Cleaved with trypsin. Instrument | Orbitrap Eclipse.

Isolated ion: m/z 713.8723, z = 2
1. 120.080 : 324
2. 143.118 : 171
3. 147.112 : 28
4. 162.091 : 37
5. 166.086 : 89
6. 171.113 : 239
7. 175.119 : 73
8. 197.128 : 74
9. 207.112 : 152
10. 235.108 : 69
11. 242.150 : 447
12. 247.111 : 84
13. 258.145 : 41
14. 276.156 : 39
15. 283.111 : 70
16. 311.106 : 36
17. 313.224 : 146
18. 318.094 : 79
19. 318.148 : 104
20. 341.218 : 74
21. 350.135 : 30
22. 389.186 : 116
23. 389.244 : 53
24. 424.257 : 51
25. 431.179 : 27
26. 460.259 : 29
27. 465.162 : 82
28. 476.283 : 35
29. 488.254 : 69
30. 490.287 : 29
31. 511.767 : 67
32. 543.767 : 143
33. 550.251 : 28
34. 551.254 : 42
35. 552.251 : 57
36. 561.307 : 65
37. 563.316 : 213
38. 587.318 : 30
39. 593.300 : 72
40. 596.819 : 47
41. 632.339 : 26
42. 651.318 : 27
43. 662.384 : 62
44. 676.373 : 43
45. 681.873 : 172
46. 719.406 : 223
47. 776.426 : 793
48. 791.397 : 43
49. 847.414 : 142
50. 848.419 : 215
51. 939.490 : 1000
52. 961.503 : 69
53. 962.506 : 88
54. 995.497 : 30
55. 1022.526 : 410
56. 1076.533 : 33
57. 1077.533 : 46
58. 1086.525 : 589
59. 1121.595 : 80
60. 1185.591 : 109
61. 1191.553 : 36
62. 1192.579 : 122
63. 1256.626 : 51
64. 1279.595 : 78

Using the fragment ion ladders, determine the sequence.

The neutral mass is 1425.730 Da for the 2+ precursor at m/z 713.8723.

From the C-terminus, the y series, with water plus one proton (19.018) as its origin:
y1 175.119: +156.101 = R
y? 476.283: +301.164 = a gap that this step does not resolve
y? 563.316: +87.033 = S
y? 662.384: +99.068 = V
y? 719.406: +57.022 = G
y? 776.426: +57.020 = G
y? 939.490: +163.064 = Y
y? 1086.525: +147.035 = M(+15.99)
y? 1185.591: +99.066 = V
y? 1256.626: +71.035 = A
Delta mass, final y ion to intact peptide (MH+): 170.11 = a gap that could be A + V, or G + L/I

b ions, from the N-terminus, starting at a proton (1.007):
b2 171.113: +170.106 = a gap that could be A + V, or G + L/I
b3 242.150: +71.037 = A
b4 341.218: +99.068 = V
b5 488.254: +147.036 = M(+15.99)
b6 651.318: +163.064 = Y

So far the sequence reads {170.106}AVM[Oxidation]YGGVS{301.164}R, with masses in place of the unread parts.

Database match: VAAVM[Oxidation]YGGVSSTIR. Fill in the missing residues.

170.106 Da is VA, whose residues add up to 170.106.
301.164 Da is STI, whose residues add up to 301.164.
Its calculated mass is 1425.729 Da, and the precursor gives 1425.730.

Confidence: secure, 99%
Interpreted peaks:
mz,ion
939.490,y(9)
776.426,y(8)
1086.525,y(10)
242.150,b(3)
1022.526,y(10)-CH4SO
171.113,b(2)
719.406,y(7)
563.316,y(5)
681.873,prec-CH4SO 2+
143.118,a(2)
313.224,a(4)
543.767,y(10) 2+
389.186,internal AAVM[Oxidation]
1185.591,y(11)
318.148,internal AVM[Oxidation]
247.111,internal VM[Oxidation]
1121.595,y(11)-CH4SO
341.218,b(4)
175.119,y(1)
593.300,y(11) 2+
283.111,internal M[Oxidation]Y-CO
488.254,b(5)
511.767,y(10)-CH4SO 2+
662.384,y(6)
424.257,b(5)-CH4SO
1256.626,y(12)
311.106,internal M[Oxidation]Y
476.283,y(4)
587.318,b(6)-CH4SO
460.259,a(5)
651.318,b(6)
Probably co-isolated: FSDDLGDNATIEK [z=2] - y(1) 147.112, b(2) 235.108, y(2) 276.156, b(3) 350.135, b(4) 465.162, y(4) 490.287, y(8) 847.414